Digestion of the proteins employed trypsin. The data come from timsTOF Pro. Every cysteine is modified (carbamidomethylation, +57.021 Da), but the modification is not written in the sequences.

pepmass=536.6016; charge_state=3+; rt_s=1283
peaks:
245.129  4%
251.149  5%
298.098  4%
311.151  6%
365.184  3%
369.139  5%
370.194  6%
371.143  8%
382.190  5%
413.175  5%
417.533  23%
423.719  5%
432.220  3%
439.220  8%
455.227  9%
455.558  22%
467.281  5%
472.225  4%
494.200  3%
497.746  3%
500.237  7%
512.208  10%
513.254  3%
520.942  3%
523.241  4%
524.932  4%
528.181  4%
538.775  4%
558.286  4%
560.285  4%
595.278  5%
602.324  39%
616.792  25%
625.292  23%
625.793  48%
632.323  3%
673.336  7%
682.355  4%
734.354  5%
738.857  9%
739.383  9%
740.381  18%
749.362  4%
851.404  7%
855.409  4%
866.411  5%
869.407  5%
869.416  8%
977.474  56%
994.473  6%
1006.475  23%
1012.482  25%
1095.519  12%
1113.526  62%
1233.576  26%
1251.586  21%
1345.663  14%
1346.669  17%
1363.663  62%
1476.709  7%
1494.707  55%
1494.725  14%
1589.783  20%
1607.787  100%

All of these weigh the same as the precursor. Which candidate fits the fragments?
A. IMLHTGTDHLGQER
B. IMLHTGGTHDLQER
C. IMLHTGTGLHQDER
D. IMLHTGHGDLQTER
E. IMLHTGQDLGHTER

Select A (IMLHTGTDHLGQER). Ion matches (b and y): 13 for A, 7 for B, 6 for C, 6 for D and 6 for E.

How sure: almost certain
Annotation: 1607.787: p | 1363.663: y12 | 1113.526: y10 | 1494.707: y13 | 625.793: y11^2 | 602.324: y5 | 616.792: y11-18^2 | 1012.482: y9 | 1006.475: b9 | 417.533: y11^3 | 1346.669: y12-18 iso1 | 1345.663: y12-18 | 1095.519: y10-18 | 455.227: y12^3 | 739.383: y6 | 738.857: y13-18^2 | 869.416: b8 | 851.404: b8-18 | 673.336: y12-18^2 | 1476.709: y13-18 | 994.473: y9-18 | 370.194: y6^2 | 382.190: internal-MLH | 251.149: internal-LH | 245.129: b2 | 560.285: b10^2 | 432.220: y3